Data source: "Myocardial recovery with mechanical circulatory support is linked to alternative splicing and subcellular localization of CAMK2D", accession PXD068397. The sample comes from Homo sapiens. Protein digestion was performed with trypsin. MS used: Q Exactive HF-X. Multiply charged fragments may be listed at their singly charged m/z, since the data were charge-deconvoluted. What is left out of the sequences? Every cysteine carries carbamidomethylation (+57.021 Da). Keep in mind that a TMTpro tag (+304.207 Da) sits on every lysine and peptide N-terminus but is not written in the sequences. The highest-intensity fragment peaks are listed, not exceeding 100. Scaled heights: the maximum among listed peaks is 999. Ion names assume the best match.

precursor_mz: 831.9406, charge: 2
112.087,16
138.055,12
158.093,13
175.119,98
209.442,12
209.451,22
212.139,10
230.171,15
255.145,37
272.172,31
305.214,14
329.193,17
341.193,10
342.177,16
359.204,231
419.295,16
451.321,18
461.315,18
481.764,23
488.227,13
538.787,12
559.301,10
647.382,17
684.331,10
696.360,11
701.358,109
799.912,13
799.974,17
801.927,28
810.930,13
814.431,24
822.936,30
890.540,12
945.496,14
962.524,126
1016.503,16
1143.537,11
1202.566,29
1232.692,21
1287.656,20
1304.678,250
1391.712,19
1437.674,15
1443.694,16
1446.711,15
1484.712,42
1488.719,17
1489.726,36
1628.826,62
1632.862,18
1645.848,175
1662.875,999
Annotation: 175.119 (y1+ +R), 272.172 (y2+ +P), 359.204 (y3+ +S), 701.358 (y6+ +NLD), 1016.503 (y9+ +SLD), 1202.566 (y11+ +GE), 461.315 (b1+ +R), 647.382 (b3+ +GE), 962.524 (b6+ +SLD), 481.764 (b6++), 538.787 (b7++ +N), 1304.678 (b9+ +LD), 1391.712 (b10+ +S), 696.360 (b10++), 158.093 (y1-NH3+), 255.145 (y2-NH3+), 341.193 (y3-H2O+), 342.177 (y3-NH3+), 684.331 (y6-NH3+), 945.496 (b6-NH3+), 1287.656 (b9-NH3+), 822.936 (p-H2O++), 1662.875 (p+), 112.087 (R-NH3 immonium), 305.214 (tag ion)
Interpretation: RGESLDNLDSPR 99%
Modified residues: only the fixed ones; Formula: C62[13C]7H116N20[15N]2O25; Monoisotopic mass: 1661.8658 Da; Error: +0.5 ppm; Explained intensity: 76%; Cleavages seen: 7 of 11; From protein: LIM domain only protein 7 (LMO7, Q8WWI1); Position in protein: 1507-1518; Protein's organism: Homo sapiens; Precursor neutral mass: 1661.867 Da; Order taken from the database: G2-E3, S4-D6, L8-D9